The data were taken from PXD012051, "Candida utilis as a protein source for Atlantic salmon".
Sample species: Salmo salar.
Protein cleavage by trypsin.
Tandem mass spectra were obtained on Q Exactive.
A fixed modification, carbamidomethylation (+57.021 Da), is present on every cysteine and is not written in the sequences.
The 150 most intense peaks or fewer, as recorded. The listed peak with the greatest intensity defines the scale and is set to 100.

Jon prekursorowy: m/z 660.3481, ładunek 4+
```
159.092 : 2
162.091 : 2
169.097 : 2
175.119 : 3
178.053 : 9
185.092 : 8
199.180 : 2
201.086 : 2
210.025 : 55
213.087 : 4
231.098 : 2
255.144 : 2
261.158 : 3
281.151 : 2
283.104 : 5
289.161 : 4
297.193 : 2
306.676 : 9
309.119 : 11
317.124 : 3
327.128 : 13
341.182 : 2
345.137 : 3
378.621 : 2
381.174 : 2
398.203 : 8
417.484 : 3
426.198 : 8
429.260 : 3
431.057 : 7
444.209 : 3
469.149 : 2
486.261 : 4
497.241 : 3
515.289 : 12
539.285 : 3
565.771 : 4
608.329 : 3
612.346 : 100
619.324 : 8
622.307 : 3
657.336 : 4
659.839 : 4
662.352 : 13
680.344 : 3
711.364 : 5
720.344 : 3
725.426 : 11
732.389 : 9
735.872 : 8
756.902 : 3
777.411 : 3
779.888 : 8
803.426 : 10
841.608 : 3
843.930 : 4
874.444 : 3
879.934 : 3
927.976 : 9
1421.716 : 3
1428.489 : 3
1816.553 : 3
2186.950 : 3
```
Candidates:
* ETNVLLNPAKHGGEQTSHIPSGVPR	90%
Theoretical neutral mass: 2637.3623 Da
Precursor error: +0.4 ppm
Cleavages seen: 11 of 24
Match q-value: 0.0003
Stretches of unproven order: E1-T2, L5-N7, P8-A9, G12-H18, S21-P24
Peaks accounted for: [(612.346, "y6"), (327.128, "b3-H2O"), (515.289, "y5"), (725.426, "y7"), (803.426, "y23+++"), (732.389, "y21+++"), (306.676, "y6++"), (927.976, "y18++"), (185.092, "internal PS"), (426.198, "b4-H2O"), (779.888, "y15++"), (711.364, "y14++"), (213.087, "b2-H2O"), (843.930, "y16++"), (1421.716, "y14"), (879.934, "b17-H2O++"), (175.119, "y1"), (444.209, "b4"), (345.137, "b3"), (539.285, "b5-H2O"), (169.097, "internal PA"), (255.144, "y2-NH3"), (231.098, "b2"), (297.193, "internal PAK"), (341.182, "internal PSGV")]